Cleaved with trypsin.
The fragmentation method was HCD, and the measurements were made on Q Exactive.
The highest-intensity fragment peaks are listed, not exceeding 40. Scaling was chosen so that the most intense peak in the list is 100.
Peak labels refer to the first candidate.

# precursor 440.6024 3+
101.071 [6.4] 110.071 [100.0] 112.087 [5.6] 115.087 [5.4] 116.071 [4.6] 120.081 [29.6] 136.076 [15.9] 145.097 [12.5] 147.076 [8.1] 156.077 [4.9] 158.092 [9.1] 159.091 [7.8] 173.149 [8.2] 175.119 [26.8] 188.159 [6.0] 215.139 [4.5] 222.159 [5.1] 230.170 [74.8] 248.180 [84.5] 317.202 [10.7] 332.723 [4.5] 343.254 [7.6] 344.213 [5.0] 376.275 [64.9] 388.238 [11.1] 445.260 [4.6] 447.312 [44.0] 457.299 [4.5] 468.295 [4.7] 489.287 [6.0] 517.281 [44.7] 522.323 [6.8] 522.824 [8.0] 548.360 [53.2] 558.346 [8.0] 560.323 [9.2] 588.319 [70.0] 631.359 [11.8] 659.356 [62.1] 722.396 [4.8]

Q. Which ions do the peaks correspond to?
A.
- 376.275: y1
- 447.312: y2
- 548.360: y3
- 317.202: b1
- 388.238: b2
- 517.281: b3
- 588.319: b4
- 659.356: b5
- 489.287: a3
- 560.323: a4
- 631.359: a5
- 215.139: IT internal
- 230.170: cleaved tag

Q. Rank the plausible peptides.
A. [+229.1629]-SAEAAITAK[+229.1629]
Conf.: very strong, 99%

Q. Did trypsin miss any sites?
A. No site was missed.

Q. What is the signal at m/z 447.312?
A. mz=447.312; ion=y2; description=the last 2 residues (AK), charge 1+

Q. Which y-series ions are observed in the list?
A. y1, y2 and y3.